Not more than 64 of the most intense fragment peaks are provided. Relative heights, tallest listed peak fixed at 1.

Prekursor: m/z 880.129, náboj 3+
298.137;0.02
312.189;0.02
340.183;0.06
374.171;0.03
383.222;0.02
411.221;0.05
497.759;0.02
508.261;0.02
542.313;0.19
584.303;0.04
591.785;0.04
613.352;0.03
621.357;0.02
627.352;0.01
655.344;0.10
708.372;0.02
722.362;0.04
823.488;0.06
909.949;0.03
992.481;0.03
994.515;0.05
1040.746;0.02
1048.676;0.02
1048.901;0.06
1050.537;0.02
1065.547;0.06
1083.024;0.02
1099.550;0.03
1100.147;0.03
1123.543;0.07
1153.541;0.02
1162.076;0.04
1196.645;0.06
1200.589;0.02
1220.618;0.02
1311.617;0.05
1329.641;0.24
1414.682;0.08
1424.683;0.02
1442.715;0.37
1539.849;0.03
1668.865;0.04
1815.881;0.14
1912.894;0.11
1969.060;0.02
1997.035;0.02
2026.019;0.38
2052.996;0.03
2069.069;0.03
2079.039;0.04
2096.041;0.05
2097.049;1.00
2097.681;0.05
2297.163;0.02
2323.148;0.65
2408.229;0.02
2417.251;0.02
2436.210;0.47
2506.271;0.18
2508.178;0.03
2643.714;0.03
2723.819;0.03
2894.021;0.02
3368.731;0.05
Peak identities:
y5	542.313
y6	613.352
y8	823.488
y11	1196.645
y14	1539.849
b9	1099.550
b10	1200.589
b11	1329.641
b12	1442.715
b15	1815.881
b17	2026.019
b18	2097.049
b20	2323.148
b20(2+)	1162.076
b21	2436.210
b8-H2O	994.515
b8-H2O(2+)	497.759
b10-H2O(2+)	591.785
b11-H2O	1311.617
b12-H2O	1424.683
b18-H2O	2079.039
a18	2069.069
a21	2408.229
internal-APE	298.137
internal-EIP	340.183
internal-PEF	374.171
internal-IAPE	411.221
internal-PEFPI	584.303
internal-PIAPEI	621.357
internal-PEFPIA	655.344
Top hit: YKVRYTNSSTEIPEFPIAPEIAL 90%
Formula: C122H188N28O37; Monoisotopic mass: 2637.3690 Da; Share of listed intensity explained: 77%; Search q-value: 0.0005; Taxon: Mus musculus; Precursor neutral mass: 2637.365 Da; Residues whose order the peaks leave open: Y1-S9, P13-F15, P16-I17, P19-E20, A22-L23

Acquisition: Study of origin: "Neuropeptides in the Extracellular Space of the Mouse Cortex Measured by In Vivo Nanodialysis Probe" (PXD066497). Species sampled: Mus musculus. No protease digestion was performed before the peptides were measured. Note that the instrument was timsTOF Pro.